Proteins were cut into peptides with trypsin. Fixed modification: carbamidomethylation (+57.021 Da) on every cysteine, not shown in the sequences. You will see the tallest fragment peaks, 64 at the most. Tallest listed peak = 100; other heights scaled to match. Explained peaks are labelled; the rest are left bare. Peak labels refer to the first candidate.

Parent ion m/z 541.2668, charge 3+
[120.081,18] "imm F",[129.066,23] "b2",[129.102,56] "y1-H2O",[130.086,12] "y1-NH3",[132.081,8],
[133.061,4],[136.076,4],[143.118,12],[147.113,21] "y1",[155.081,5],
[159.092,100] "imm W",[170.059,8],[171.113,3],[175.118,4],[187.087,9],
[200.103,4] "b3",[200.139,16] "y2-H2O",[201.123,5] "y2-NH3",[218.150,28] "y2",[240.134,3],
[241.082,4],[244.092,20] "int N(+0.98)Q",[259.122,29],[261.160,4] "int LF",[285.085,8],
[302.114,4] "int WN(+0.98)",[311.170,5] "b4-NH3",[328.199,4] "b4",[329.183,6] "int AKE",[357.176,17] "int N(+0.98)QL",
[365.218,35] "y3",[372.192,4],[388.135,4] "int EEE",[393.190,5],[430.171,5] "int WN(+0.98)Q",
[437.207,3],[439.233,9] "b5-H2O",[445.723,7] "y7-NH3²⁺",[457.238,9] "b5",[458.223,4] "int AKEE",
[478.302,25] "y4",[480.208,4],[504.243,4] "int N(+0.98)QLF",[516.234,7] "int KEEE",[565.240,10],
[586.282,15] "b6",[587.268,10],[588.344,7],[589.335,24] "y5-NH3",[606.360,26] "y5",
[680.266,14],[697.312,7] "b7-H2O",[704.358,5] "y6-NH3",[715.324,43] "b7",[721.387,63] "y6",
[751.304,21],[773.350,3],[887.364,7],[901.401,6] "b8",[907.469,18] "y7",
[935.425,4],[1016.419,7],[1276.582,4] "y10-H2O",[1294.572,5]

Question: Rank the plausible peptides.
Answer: GAAKEEEWN(+0.98)QLFAK (0.99)